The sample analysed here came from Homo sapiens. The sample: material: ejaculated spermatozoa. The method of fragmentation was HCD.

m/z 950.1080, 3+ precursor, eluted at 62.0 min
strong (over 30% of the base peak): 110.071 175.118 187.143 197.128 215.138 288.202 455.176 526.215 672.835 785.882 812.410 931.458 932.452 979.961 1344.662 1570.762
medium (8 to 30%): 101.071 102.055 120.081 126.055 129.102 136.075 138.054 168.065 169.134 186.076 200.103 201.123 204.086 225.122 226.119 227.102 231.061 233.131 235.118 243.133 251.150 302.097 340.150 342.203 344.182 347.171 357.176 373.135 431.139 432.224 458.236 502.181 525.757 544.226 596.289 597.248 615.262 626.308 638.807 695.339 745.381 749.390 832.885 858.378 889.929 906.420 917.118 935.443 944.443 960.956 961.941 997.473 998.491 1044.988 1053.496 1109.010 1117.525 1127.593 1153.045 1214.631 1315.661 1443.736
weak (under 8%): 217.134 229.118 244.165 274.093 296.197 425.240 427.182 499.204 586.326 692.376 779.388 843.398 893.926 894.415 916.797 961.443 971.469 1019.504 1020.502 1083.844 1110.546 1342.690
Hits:
  EIDDAAQFATTDPEPHLEELGHHIY	0.99
PTMs: none; Calculated monoisotopic mass: 2847.2988 Da; Precursor error: +1.2 ppm; Explained intensity: 51%; Cleavages seen: 14 of 24; Protein: Pyruvate dehydrogenase E1 component subunit alpha, testis-specific form, mitochondrial (PDHA2, P29803); Protein's organism: Homo sapiens; Neutral mass: 2847.302 Da
Labelled peaks: 101.071 = imm(Q), 102.055 = a1+, 110.071 = imm(H), 120.081 = imm(F), 136.075 = imm(Y), 200.103 = internal AQ, 201.123 = internal ID-CO, 215.138 = a2+, 225.122 = b2-H2O+, 227.102 = internal PE, 229.118 = internal ID, 231.061 = internal DD, 235.118 = internal PH, 243.133 = b2+, 251.150 = internal HL, 302.097 = internal DDA, 340.150 = b3-H2O+, 347.171 = internal AQF, 373.135 = internal DDAA, 432.224 = y3+, 455.176 = b4-H2O+, 526.215 = b5-H2O+, 544.226 = b5+, 597.248 = b6-H2O+, 615.262 = b6+, 626.308 = y5+, 672.835 = y11++, 785.882 = y13++, 843.398 = y14++, 893.926 = y15++, 935.443 = y16-H2O++, 944.443 = y16++, 979.961 = y17++, 997.473 = y8+, 1053.496 = y18++, 1109.010 = y19-NH3++, 1110.546 = y9+, 1117.525 = y19++, 1153.045 = y20++, 1344.662 = y11+, 1570.762 = y13+